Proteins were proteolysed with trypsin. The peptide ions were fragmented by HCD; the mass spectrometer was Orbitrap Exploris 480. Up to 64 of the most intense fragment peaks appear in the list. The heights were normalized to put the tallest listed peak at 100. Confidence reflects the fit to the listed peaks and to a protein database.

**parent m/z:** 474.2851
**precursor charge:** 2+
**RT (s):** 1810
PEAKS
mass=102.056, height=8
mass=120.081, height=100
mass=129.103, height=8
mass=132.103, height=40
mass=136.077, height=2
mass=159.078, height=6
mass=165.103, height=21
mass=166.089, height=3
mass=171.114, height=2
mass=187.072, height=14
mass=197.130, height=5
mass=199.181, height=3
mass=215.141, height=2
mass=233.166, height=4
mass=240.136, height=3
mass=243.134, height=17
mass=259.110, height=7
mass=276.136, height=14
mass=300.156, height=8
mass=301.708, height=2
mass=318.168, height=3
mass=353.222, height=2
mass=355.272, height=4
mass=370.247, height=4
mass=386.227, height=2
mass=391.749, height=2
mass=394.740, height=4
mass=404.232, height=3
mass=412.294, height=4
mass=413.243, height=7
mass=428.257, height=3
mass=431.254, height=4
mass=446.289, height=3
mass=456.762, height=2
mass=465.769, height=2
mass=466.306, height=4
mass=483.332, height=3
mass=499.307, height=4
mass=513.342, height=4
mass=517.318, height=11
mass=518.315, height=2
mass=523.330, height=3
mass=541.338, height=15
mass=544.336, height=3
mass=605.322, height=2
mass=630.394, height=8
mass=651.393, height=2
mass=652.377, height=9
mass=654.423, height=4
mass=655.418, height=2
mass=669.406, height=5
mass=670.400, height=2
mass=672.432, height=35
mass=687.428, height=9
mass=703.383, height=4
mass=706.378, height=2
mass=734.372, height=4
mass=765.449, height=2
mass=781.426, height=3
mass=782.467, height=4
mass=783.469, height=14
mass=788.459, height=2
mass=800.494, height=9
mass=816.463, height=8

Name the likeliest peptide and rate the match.
FQKLLGEL
ID confidence: 0.99

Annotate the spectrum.
132.103,y1 +L
318.168,y3 +GE
431.254,y4 +L
544.336,y5 +L
672.432,y6 +K
800.494,y7 +Q
276.136,b2 +FQ
404.232,b3 +K
517.318,b4 +L
630.394,b5 +L
687.428,b6 +G
816.463,b7 +E
243.134,y2-H2O
300.156,y3-H2O
413.243,y4-H2O
654.423,y6-H2O
783.469,y7-NH3
391.749,y7-H2O++
259.110,b2-NH3
386.227,b3-H2O
499.307,b4-H2O
669.406,b6-H2O
670.400,b6-NH3
465.769,precursor-NH3++
159.078,GE-CO internal
171.114,LG internal
187.072,GE internal
355.272,KLL internal
370.247,QKL internal
412.294,KLLG internal
483.332,QKLL internal
102.056,immonium E
120.081,immonium F

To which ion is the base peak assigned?
Peak at m/z 120.081, assigned immonium F: the immonium ion of phenylalanine.

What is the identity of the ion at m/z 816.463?
The peak at m/z 816.463 is b7: the first 7 residues (FQKLLGE), charge 1+.

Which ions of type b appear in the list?
b2, b3, b4, b5, b6 and b7.